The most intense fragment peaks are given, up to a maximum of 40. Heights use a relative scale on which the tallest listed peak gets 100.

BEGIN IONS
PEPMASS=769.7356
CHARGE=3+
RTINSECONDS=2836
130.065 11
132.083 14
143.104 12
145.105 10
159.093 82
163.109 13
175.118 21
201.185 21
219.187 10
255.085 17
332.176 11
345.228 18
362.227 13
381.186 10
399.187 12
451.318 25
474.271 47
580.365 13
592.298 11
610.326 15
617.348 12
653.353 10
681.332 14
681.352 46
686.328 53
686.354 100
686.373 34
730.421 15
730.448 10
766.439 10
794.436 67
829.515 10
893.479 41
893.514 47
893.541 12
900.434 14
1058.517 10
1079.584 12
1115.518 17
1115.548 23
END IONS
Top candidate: [+304.2054]-GM[+15.9949]TALVWLGSAVDPDEGIR
Reliability: high
Mods: an iTRAQ 8-plex tag on the N-terminus and oxidation on M2; Elemental formula: C94[13C]7H163N26[15N]O32S; Calculated monoisotopic mass: 2306.1883 Da; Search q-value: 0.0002; Neutral mass: 2306.185 Da; Residues whose order the peaks leave open: G1-T3, S10-A11, V12-D13, P14-D15, G17-I18
Peak identities: y_1 +R (175.12), y_3 +GI (345.23), y_4 +E (474.27), y_6 +PD (686.35), y_8 +VD (900.43), y_10 +SA (1058.52), y_11 +G (1115.52), b_3 +[+304.2054]-GM[+15.9949]T (610.33), b_4 +A (681.35), b_5 +L (794.44), b_6 +V (893.51), b_7 +W (1079.58), b_3-H2O (592.30), b_6-CH4SO (829.52), Imm-W (159.09)

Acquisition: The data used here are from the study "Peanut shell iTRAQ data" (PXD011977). The sample was taken from Arachis hypogaea. Recorded for this sample: run type: fraction series; material: shell; extract: high-pH reversed-phase peptide fraction; itraq channels: mixed treatment conditions. Protease for the digest: trypsin. The mass spectrometer was TripleTOF 5600.